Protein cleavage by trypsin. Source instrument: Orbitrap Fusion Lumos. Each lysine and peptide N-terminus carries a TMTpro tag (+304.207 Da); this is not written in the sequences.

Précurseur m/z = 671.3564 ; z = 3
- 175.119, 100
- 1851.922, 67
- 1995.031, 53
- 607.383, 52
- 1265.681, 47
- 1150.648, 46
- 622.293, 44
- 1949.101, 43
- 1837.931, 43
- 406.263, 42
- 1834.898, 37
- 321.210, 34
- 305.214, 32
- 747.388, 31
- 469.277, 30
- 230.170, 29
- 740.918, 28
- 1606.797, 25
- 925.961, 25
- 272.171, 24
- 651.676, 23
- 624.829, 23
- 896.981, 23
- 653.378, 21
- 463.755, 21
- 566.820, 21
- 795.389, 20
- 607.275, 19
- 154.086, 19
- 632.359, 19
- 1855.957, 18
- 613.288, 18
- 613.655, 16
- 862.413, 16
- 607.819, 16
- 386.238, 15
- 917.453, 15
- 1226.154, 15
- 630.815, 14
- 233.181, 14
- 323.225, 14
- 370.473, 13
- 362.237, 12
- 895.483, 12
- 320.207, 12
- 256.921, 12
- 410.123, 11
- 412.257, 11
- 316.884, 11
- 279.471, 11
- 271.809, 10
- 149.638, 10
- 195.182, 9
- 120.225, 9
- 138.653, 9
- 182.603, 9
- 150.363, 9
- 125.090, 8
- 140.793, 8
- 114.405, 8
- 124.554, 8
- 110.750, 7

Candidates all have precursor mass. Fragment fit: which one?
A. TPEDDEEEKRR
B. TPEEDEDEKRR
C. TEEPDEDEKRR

A

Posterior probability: 0.95
Marked peaks:
y1 175.12
y6 1150.65
y7 1265.68
y10 1606.80
b1 406.26
b3 632.36
b4 747.39
b5 862.41
b10 1837.93
y6-H2O(2+) 566.82
y7-NH3(2+) 624.83
y10-NH3(2+) 795.39
tag ion 305.21